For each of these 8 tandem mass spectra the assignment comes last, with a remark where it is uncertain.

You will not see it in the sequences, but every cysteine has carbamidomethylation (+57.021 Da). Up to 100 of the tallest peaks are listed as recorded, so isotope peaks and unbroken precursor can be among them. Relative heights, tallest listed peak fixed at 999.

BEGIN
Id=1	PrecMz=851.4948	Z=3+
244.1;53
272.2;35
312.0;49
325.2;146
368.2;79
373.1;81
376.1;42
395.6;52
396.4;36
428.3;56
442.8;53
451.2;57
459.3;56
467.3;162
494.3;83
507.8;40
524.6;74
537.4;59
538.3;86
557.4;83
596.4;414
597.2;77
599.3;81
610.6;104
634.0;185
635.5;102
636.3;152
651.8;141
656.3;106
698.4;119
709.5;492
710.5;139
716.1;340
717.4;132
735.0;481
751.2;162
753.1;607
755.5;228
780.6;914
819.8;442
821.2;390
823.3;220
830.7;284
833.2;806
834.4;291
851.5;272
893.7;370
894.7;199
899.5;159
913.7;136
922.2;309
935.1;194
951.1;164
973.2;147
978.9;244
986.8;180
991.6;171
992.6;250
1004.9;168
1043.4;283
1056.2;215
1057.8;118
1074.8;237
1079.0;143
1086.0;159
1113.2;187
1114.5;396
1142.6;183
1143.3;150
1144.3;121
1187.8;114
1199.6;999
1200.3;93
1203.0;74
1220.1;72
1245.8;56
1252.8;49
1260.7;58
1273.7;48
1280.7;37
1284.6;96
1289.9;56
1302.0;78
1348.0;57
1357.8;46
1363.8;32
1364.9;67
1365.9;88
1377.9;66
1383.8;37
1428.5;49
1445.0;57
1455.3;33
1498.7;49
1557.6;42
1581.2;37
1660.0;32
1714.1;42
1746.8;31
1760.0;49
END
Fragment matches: nothing assigned
First choice: unknown

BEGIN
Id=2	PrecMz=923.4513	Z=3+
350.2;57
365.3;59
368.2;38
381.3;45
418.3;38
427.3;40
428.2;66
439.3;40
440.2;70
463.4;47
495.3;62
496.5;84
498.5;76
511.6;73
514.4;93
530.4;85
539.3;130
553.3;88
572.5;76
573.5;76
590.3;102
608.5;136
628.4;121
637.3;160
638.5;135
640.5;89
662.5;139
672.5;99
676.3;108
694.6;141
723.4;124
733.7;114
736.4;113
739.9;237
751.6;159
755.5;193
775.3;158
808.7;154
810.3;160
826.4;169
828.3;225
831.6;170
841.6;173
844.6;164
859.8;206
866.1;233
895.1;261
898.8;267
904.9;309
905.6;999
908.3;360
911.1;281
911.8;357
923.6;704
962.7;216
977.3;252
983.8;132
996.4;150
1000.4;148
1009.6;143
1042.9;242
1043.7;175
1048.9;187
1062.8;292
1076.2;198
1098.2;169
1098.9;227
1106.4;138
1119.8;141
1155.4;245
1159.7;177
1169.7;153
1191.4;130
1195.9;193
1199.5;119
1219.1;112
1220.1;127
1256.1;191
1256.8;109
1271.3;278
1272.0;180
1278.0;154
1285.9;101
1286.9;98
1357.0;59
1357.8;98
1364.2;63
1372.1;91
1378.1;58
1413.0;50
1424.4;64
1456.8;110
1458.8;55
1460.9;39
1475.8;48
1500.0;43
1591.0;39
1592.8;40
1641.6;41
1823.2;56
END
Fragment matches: nothing assigned
First choice: unknown

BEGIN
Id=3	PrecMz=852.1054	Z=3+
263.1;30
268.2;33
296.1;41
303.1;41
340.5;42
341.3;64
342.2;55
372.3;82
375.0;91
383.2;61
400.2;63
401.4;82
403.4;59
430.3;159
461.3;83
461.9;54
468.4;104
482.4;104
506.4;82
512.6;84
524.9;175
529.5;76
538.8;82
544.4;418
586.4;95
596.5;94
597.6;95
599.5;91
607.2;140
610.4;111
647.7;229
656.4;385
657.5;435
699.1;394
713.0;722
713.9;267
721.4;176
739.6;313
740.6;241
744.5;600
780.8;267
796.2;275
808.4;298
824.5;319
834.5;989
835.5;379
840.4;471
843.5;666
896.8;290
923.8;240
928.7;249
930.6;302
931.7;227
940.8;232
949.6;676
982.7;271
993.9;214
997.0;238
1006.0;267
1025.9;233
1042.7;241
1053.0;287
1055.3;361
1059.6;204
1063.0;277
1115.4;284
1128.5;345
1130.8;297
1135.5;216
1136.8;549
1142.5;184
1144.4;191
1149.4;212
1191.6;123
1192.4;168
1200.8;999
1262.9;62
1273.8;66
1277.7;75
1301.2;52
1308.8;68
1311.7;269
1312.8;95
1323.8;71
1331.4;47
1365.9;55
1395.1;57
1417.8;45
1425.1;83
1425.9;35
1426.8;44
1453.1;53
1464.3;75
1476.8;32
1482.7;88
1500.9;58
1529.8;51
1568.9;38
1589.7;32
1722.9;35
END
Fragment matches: nothing assigned
First choice: not identified

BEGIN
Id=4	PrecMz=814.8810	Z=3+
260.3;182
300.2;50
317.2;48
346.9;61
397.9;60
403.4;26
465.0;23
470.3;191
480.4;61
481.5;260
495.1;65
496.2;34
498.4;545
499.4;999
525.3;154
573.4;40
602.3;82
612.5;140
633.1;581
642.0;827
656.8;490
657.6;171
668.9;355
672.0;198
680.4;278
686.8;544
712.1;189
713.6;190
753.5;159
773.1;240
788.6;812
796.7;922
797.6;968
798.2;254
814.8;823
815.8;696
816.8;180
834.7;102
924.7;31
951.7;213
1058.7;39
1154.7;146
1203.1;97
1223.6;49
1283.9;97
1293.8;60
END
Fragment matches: nothing assigned
First choice: no reliable match

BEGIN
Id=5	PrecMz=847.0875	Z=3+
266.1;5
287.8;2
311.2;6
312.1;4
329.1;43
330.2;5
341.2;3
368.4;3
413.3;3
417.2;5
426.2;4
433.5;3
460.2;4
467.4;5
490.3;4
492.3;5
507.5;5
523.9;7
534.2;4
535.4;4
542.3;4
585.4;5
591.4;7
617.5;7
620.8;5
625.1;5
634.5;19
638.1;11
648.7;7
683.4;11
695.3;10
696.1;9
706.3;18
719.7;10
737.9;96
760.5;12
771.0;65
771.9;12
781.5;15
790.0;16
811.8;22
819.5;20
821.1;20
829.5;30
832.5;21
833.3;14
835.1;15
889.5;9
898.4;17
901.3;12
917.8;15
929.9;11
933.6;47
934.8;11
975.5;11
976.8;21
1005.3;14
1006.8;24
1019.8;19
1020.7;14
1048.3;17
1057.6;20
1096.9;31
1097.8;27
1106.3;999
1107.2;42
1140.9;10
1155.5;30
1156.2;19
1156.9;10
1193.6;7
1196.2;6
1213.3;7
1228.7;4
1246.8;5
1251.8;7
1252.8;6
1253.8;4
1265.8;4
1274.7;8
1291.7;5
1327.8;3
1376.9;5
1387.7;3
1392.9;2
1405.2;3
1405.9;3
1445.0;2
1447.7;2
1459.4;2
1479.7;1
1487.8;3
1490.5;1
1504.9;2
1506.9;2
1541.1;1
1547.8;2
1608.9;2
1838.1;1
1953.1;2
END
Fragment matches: nothing assigned
First choice: no reliable match

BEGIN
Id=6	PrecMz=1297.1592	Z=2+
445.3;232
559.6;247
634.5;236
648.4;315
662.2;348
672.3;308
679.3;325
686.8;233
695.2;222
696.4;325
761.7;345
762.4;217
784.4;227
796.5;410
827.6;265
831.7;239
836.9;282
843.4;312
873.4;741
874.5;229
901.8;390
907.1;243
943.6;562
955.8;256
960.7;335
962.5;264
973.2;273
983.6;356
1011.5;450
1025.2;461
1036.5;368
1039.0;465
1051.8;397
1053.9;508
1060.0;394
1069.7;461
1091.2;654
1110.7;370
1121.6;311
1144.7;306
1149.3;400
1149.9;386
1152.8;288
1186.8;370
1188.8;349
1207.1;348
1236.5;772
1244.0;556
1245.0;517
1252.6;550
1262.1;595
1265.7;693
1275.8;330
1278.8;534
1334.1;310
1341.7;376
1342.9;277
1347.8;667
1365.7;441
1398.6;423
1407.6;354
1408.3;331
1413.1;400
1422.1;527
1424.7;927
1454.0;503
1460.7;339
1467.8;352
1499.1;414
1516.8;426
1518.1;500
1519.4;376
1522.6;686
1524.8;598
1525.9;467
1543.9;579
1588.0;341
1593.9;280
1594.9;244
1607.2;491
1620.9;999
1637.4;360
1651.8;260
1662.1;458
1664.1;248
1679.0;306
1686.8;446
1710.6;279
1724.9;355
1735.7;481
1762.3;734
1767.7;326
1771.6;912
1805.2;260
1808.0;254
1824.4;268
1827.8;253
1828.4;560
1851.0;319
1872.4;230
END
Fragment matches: nothing assigned
First choice: unknown

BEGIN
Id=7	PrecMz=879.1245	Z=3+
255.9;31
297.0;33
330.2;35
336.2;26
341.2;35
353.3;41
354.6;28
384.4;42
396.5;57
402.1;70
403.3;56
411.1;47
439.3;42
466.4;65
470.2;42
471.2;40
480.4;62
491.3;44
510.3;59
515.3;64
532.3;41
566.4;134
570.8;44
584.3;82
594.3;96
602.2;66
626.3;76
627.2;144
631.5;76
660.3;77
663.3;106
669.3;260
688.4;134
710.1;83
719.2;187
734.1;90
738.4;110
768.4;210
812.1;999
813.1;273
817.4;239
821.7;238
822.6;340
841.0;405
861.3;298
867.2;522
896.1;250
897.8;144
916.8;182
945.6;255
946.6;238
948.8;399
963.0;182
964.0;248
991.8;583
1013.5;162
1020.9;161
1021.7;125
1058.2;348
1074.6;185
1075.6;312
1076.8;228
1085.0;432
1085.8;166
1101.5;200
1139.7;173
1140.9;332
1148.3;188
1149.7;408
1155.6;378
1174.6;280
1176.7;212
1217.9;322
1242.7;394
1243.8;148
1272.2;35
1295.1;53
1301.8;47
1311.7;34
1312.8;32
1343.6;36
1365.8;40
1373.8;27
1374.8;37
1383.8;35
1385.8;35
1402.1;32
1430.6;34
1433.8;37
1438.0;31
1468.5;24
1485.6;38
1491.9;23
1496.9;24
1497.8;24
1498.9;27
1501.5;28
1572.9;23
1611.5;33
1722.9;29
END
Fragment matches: nothing assigned
First choice: unknown

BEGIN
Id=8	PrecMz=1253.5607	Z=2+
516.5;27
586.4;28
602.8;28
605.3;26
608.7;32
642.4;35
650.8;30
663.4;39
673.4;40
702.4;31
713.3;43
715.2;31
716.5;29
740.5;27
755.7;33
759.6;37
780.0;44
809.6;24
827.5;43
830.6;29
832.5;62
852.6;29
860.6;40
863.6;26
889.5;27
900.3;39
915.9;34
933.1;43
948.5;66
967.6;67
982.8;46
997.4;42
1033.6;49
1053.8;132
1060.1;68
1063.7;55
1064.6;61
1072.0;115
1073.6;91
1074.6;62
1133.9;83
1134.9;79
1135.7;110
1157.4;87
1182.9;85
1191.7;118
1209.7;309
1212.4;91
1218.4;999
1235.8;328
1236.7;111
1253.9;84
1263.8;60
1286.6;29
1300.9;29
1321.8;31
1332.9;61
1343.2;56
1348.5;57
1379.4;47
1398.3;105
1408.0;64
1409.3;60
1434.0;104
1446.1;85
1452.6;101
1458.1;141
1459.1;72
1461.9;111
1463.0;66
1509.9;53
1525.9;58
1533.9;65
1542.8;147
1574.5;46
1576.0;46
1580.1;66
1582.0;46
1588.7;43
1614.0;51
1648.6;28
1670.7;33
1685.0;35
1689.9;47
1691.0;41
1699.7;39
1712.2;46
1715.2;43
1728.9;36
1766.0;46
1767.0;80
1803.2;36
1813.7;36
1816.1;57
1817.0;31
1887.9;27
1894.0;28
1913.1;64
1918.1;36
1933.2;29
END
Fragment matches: nothing assigned
First choice: no reliable match

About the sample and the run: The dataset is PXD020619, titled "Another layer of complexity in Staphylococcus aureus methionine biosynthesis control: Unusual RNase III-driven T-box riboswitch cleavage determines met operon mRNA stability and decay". The biological material was derived from Staphylococcus aureus subsp. aureus str. Newman. Peptides were generated by digestion with trypsin. Fragment m/z values are accurate only to about 0.5.